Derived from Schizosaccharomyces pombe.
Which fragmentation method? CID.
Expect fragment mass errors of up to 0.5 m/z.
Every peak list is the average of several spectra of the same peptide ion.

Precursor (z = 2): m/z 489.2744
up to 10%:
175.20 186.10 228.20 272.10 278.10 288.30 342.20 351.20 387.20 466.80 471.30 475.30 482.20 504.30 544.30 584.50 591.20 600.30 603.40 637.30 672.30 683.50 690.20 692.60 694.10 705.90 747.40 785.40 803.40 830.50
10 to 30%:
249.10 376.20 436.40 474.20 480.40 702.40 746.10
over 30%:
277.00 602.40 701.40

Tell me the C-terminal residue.
Arginine, symbol R.

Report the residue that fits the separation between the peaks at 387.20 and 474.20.
The step is 87.00; serine (S) has residue mass 87.03 and matches it.

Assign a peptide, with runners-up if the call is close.
FEVQSVIR (0.99)

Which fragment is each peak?
- y1, 175.20
- a2, 249.10
- b2, 277.00
- y2, 288.30
- y6++, 351.20
- b3, 376.20
- y3, 387.20
- y4, 474.20
- y4 M+1, 475.30
- precursor-H2O++, 480.40
- b4, 504.30
- y5, 602.40
- y5 M+1, 603.40
- b6, 690.20
- y6, 701.40
- y6 M+1, 702.40
- b7, 803.40
- y7, 830.50